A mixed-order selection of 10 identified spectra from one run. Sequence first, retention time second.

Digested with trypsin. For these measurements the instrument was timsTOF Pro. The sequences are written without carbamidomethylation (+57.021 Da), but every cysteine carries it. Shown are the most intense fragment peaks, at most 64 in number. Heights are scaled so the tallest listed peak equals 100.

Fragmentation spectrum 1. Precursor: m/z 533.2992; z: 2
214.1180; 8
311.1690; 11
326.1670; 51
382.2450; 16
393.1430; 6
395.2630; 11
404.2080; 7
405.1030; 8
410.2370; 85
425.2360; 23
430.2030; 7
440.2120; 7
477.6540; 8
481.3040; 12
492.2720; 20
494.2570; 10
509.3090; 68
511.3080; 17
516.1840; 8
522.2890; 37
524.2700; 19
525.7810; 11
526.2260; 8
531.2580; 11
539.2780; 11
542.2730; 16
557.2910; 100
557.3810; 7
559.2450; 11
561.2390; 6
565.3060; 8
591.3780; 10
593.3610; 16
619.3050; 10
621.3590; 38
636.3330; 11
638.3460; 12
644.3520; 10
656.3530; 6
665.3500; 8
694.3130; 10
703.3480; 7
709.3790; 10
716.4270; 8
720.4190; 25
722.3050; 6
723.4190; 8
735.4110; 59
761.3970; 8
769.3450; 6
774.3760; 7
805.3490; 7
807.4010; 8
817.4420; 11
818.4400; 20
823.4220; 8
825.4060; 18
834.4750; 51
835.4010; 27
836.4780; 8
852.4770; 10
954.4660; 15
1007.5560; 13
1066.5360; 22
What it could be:
- VNPVVPEVVN - very high
Peaks accounted for: 214.1180 = b2; 311.1690 = b3; 326.1670 = int(VPE); 382.2450 = a4; 410.2370 = b4; 425.2360 = int(VVPE); 492.2720 = b5-NH3; 509.3090 = b5; 522.2890 = int(PVVPE); 539.2780 = y5-H2O; 557.2910 = y5; 621.3590 = int(PVVPEV); 638.3460 = y6-H2O; 656.3530 = y6; 735.4110 = b7; 817.4420 = b8-NH3; 834.4750 = b8; 852.4770 = y8
Recorded at 19.8 min

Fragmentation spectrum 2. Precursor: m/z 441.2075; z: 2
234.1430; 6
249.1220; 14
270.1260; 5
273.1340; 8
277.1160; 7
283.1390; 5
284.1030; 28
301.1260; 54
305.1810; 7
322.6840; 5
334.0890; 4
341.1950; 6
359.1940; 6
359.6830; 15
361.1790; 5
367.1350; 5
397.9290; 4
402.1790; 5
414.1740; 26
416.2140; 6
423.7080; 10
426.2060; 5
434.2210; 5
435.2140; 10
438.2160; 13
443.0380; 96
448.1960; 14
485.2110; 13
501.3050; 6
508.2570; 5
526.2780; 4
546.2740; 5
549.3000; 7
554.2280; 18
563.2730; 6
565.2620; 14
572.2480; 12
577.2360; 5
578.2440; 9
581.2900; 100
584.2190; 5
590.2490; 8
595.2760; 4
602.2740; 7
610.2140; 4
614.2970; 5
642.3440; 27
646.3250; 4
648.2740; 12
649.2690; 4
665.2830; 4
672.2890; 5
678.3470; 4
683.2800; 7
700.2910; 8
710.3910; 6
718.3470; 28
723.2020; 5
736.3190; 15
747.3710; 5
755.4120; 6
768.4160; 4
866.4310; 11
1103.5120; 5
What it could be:
- YHFEASK - very high
Peaks accounted for: 234.1430 = y2; 273.1340 = a2; 301.1260 = b2; 305.1810 = y3; 414.1740 = int(HFE); 416.2140 = y4-H2O; 434.2210 = y4; 448.1960 = b3; 485.2110 = int(HFEA); 563.2730 = y5-H2O; 577.2360 = b4; 581.2900 = y5; 648.2740 = b5; 718.3470 = y6
Recorded at 7.0 min

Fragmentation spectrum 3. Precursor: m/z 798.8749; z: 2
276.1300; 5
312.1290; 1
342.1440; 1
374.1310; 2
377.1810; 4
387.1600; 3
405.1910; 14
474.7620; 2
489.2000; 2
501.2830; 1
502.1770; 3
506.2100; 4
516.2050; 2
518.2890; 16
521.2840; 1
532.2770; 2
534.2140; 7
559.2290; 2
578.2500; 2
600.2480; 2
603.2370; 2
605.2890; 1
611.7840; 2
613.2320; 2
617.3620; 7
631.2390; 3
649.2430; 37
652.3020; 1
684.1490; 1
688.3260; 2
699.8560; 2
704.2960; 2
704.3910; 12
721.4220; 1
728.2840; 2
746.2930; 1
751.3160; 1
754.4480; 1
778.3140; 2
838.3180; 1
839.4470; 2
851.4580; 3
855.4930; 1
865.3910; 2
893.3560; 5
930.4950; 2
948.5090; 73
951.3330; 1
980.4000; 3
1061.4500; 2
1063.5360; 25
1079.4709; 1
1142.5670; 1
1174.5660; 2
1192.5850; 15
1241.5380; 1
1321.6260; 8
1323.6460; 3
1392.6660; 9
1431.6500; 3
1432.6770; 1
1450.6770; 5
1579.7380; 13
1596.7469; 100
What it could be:
- FGAEEDPFSVLTER - very high
Peaks accounted for: 276.1300 = b3; 387.1600 = b4-H2O; 474.7620 = y8++; 516.2050 = b5-H2O; 518.2890 = y4; 532.2770 = y9++; 534.2140 = b5; 617.3620 = y5; 631.2390 = b6-H2O; 649.2430 = b6; 652.3020 = y11-H2O++; 688.3260 = y12-NH3++; 704.3910 = y6; 728.2840 = b7-H2O; 746.2930 = b7; 851.4580 = y7; 893.3560 = b8; 930.4950 = y8-H2O; 948.5090 = y8; 980.4000 = b9; 1061.4500 = b10-H2O; 1063.5360 = y9; 1079.4709 = b10; 1174.5660 = y10-H2O; 1192.5850 = y10; 1321.6260 = y11; 1392.6660 = y12; 1431.6500 = y13-H2O; 1432.6770 = y13-NH3; 1596.7469 = parent
Recorded at 23.7 min

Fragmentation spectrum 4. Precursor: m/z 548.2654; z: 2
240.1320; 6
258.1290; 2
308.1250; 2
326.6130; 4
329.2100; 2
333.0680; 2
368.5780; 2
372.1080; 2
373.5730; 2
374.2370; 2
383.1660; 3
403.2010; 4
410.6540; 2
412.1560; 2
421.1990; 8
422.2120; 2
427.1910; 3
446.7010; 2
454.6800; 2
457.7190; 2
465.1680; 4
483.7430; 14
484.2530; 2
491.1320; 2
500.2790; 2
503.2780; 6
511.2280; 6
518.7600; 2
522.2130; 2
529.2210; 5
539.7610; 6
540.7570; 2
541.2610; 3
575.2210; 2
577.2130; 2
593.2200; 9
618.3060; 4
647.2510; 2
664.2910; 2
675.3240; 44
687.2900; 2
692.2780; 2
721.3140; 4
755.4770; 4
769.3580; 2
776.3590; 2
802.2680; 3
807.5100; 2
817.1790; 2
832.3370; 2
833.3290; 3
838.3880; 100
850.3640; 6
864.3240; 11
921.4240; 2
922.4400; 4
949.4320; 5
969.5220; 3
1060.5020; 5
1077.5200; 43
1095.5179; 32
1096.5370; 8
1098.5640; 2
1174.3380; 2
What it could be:
- EKYGDEQVK - very high
Peaks accounted for: 240.1320 = b2-H2O; 374.2370 = y3; 403.2010 = b3-H2O; 421.1990 = b3; 483.7430 = y8++; 503.2780 = y4; 539.7610 = parent-NH3++; 618.3060 = y5; 675.3240 = y6; 832.3370 = b7-H2O; 833.3290 = b7-NH3; 838.3880 = y7; 850.3640 = b7; 921.4240 = a8; 949.4320 = b8; 1095.5179 = parent
Recorded at 3.0 min

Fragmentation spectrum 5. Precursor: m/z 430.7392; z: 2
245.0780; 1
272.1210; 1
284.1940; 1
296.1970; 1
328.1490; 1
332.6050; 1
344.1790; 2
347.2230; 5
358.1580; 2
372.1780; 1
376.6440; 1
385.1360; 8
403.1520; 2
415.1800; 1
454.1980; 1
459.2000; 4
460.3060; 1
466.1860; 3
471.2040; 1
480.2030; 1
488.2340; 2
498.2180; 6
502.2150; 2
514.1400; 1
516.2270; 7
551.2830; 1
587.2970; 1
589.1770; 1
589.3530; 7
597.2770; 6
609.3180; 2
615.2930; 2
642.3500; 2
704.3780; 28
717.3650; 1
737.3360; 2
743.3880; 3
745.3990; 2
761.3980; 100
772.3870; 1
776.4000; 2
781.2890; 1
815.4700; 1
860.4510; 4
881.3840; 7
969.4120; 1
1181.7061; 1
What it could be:
- VGDEITVK - very high
Peaks accounted for: 272.1210 = b3; 344.1790 = y6-NH3++; 347.2230 = y3; 358.1580 = int(DEI); 415.1800 = int(GDEI); 460.3060 = y4; 587.2970 = a6; 589.3530 = y5; 597.2770 = b6-H2O; 615.2930 = b6; 704.3780 = y6; 743.3880 = y7-H2O; 761.3980 = y7
Recorded at 10.3 min

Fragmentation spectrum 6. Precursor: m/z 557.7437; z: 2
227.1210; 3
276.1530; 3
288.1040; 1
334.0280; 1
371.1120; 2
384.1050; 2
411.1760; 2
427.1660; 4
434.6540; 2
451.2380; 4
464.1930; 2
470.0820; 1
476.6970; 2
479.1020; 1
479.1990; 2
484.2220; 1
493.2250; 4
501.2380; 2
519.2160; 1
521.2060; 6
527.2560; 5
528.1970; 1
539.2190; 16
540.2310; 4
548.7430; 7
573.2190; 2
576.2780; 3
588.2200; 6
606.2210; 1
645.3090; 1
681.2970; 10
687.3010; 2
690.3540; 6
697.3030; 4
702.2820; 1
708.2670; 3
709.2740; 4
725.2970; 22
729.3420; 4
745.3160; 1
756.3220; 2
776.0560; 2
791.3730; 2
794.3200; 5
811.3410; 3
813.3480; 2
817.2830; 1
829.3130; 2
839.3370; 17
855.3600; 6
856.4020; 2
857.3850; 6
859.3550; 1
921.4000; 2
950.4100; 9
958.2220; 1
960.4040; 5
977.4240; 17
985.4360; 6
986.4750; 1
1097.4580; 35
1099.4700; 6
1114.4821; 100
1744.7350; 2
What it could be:
- HGESQWNKE - very high
Peaks accounted for: 276.1530 = y2; 411.1760 = b7-H2O++; 484.2220 = b8++; 521.2060 = b5-H2O; 539.2190 = b5; 548.7430 = parent-H2O++; 576.2780 = y4; 687.3010 = y5-NH3; 697.3030 = a6; 708.2670 = b6-NH3; 725.2970 = b6; 791.3730 = y6; 811.3410 = a7; 839.3370 = b7; 950.4100 = b8-NH3; 960.4040 = y8-NH3; 977.4240 = y8; 1114.4821 = parent
Recorded at 0.1 min

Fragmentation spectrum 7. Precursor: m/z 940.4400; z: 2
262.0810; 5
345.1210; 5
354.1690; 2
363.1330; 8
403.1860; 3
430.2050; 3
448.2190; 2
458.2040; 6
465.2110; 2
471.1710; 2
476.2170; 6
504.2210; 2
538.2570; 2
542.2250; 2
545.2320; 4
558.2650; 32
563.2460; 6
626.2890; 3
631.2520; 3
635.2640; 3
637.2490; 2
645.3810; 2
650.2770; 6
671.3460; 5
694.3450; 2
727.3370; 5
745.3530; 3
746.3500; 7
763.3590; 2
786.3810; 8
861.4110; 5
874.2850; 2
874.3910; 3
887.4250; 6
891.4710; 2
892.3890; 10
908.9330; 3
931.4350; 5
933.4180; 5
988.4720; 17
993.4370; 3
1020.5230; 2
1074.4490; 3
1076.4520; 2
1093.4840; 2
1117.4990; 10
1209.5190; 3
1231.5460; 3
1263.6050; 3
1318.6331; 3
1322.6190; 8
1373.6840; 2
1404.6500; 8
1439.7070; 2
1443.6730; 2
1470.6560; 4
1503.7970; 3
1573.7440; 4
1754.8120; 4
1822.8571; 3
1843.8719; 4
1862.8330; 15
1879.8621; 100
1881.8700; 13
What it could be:
- M[+15.9949]NTISSLETTDLPAAYH - very high
Peaks accounted for: 262.0810 = b2; 345.1210 = b3-H2O; 363.1330 = b3; 448.2190 = a4; 458.2040 = b4-H2O; 476.2170 = b4; 545.2320 = b5-H2O; 558.2650 = y5; 563.2460 = b5; 650.2770 = b6; 671.3460 = y6; 745.3530 = b7-H2O; 746.3500 = b7-NH3; 763.3590 = b7; 786.3810 = y7; 874.3910 = b8-H2O; 887.4250 = y8; 892.3890 = b8; 931.4350 = parent-H2O++; 988.4720 = y9; 993.4370 = b9; 1117.4990 = y10; 1209.5190 = b11; 1322.6190 = b12; 1404.6500 = y13; 1879.8621 = parent
Recorded at 20.5 min

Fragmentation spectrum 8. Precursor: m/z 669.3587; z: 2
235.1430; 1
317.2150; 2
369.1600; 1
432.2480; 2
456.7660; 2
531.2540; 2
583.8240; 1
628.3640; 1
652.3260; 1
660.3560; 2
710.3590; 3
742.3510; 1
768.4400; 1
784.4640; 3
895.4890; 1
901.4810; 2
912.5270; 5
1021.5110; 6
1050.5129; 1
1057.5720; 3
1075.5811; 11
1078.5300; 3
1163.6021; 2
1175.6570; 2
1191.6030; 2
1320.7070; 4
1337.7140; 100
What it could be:
- YVYQRPVDGLK - very high
Peaks accounted for: 235.1430 = a2; 317.2150 = y3; 432.2480 = y4; 456.7660 = y8++; 531.2540 = b9-NH3++; 628.3640 = y6; 660.3560 = parent-H2O++; 710.3590 = b5; 784.4640 = y7; 895.4890 = y8-NH3; 912.5270 = y8; 1021.5110 = b8; 1057.5720 = y9-H2O; 1075.5811 = y9; 1078.5300 = b9; 1191.6030 = b10; 1337.7140 = parent
Recorded at 12.0 min

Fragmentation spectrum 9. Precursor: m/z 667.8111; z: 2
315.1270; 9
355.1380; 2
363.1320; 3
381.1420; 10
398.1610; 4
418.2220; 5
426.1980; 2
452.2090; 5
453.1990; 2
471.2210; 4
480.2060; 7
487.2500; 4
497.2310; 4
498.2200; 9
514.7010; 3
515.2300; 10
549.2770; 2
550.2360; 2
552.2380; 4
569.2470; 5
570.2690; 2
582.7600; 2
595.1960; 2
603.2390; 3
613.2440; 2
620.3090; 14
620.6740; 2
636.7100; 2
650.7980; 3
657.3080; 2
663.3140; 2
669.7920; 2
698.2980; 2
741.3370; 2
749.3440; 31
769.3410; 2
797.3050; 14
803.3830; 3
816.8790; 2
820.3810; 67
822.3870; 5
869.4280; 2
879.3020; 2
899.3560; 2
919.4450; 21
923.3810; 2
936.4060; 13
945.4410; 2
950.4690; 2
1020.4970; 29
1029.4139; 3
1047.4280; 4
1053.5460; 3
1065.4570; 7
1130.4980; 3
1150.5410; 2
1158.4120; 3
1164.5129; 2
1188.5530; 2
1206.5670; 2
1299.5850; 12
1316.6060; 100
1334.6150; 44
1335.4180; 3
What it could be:
- QGETVAEAMEAAK - very high
Peaks accounted for: 315.1270 = b3; 398.1610 = b4-H2O; 418.2220 = y4; 497.2310 = b5-H2O; 498.2200 = b5-NH3; 549.2770 = y5; 569.2470 = b6-NH3; 620.3090 = y6; 698.2980 = b7-NH3; 749.3440 = y7; 769.3410 = b8-NH3; 820.3810 = y8; 919.4450 = y9; 1020.4970 = y10; 1029.4139 = b10-NH3; 1188.5530 = y12-H2O; 1206.5670 = y12; 1334.6150 = parent
Recorded at 14.2 min

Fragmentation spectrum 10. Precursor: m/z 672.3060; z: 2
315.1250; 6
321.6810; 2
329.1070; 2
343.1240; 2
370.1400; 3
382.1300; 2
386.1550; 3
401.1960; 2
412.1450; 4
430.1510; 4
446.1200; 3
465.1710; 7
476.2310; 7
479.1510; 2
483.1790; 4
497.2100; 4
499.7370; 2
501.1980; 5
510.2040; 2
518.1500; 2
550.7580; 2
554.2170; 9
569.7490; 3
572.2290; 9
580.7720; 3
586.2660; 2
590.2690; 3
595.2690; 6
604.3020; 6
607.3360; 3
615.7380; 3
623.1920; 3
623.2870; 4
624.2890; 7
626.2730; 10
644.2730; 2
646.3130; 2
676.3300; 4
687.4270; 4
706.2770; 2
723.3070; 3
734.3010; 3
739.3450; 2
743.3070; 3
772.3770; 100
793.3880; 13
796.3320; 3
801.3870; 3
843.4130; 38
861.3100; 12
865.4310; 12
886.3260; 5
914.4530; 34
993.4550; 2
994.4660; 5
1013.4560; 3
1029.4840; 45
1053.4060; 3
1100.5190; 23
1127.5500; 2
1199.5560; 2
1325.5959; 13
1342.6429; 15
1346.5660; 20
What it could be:
- DGAADAAPAQAEEK - very high
Peaks accounted for: 315.1250 = b4; 412.1450 = b5-H2O; 430.1510 = b5; 476.2310 = y4; 483.1790 = b6-H2O; 501.1980 = b6; 550.7580 = y11++; 554.2170 = b7-H2O; 572.2290 = b7; 604.3020 = y5; 626.2730 = int(PAQAEE); 772.3770 = y7; 843.4130 = y8; 914.4530 = y9; 1029.4840 = y10; 1100.5190 = y11
Recorded at 8.3 min